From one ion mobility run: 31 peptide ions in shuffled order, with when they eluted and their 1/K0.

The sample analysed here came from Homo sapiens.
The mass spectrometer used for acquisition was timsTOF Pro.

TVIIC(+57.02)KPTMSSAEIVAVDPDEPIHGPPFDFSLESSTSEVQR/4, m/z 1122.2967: 87.8 min, 1/K0 1.230
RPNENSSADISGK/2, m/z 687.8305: 12.2 min, 1/K0 0.957
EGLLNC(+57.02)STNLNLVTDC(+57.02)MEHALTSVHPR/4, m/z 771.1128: 89.4 min, 1/K0 0.988
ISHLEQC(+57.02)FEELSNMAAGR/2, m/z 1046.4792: 73.9 min, 1/K0 1.193
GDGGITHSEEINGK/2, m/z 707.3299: 21.2 min, 1/K0 1.000
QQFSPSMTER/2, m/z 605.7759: 32.2 min, 1/K0 0.914
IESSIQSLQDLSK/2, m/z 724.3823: 52.1 min, 1/K0 1.024
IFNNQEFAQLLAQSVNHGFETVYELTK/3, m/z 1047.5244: 108.7 min, 1/K0 1.074
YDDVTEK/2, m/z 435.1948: 13.4 min, 1/K0 0.792
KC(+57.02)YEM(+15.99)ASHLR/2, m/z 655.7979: 11.5 min, 1/K0 0.938
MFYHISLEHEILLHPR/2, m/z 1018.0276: 60.5 min, 1/K0 1.261
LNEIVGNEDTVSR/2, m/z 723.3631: 38.3 min, 1/K0 0.992
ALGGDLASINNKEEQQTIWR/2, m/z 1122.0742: 58.8 min, 1/K0 1.262
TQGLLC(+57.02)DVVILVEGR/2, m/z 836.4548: 100.6 min, 1/K0 1.081
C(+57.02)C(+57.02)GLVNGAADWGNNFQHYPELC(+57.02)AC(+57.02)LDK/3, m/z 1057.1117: 75.5 min, 1/K0 1.077
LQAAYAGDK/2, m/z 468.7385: 20.1 min, 1/K0 0.809
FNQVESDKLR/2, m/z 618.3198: 25.3 min, 1/K0 0.952
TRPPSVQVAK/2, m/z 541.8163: 20.0 min, 1/K0 0.897
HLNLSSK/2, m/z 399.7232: 2.4 min, 1/K0 0.777
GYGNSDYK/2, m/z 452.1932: 12.1 min, 1/K0 0.805
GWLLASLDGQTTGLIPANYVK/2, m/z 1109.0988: 97.5 min, 1/K0 1.272
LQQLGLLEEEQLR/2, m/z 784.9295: 65.8 min, 1/K0 1.063
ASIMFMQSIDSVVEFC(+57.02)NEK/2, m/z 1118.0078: 94.8 min, 1/K0 1.247
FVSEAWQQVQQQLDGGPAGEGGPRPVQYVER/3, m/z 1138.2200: 76.2 min, 1/K0 1.090
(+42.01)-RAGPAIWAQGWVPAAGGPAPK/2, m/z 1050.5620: 65.3 min, 1/K0 1.262
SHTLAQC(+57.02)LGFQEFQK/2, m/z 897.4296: 56.4 min, 1/K0 1.105
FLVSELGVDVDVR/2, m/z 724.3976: 78.7 min, 1/K0 1.035
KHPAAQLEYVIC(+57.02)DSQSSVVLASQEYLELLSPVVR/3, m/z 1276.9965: 104.1 min, 1/K0 1.201
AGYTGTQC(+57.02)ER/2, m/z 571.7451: 13.8 min, 1/K0 0.880
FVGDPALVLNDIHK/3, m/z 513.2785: 65.0 min, 1/K0 0.875
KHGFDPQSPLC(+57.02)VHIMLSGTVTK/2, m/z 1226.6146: 58.8 min, 1/K0 1.333